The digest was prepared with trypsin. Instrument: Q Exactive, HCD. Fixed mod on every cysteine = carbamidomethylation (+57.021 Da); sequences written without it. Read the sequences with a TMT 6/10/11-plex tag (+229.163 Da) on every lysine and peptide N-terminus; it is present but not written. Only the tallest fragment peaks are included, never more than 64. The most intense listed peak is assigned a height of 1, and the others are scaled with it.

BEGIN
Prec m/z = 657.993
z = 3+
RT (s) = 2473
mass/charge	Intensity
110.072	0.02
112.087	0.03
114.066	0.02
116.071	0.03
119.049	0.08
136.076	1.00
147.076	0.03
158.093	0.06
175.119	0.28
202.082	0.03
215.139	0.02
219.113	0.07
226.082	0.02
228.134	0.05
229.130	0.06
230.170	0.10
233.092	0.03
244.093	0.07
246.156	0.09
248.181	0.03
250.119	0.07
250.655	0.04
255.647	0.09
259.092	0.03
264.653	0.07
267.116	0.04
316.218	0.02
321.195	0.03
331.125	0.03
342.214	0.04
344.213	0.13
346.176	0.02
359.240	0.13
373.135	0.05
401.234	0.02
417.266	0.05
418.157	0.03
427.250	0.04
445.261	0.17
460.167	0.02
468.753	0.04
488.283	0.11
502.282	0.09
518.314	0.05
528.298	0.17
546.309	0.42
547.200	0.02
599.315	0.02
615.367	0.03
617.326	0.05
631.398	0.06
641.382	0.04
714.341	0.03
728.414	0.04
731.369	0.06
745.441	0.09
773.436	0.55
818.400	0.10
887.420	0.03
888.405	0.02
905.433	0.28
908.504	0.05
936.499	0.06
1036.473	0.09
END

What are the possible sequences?
NTTLNYMSSNEELAR (very high)

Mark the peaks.
112.09 -> imm(R-NH3); 136.08 -> imm(Y); 158.09 -> y1-NH3; 175.12 -> y1; 202.08 -> int SN; 215.14 -> int TL; 226.08 -> int NE-H2O; 228.13 -> int LN; 229.13 -> y2-NH3; 230.17 -> whole tag; 244.09 -> int NE; 246.16 -> y2; 259.09 -> int EE; 316.22 -> a1; 331.13 -> int SNE; 342.21 -> y3-NH3; 344.21 -> b1; 359.24 -> y3; 373.14 -> int NEE; 417.27 -> a2; 418.16 -> int SSNE; 427.25 -> b2-H2O; 445.26 -> b2; 460.17 -> int SNEE; 488.28 -> y4; 518.31 -> a3; 528.30 -> b3-H2O; 546.31 -> b3; 599.32 -> y5-H2O; 617.33 -> y5; 641.38 -> b4-H2O; 714.34 -> y6-NH3; 731.37 -> y6; 745.44 -> a5; 773.44 -> b5; 818.40 -> y7; 887.42 -> y8-H2O; 888.41 -> y8-NH3; 905.43 -> y8; 908.50 -> a6; 936.50 -> b6; 1036.47 -> y9

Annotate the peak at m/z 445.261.
The peak at m/z 445.261 belongs to b2, i.e. the first 2 residues (NT), charge 1+.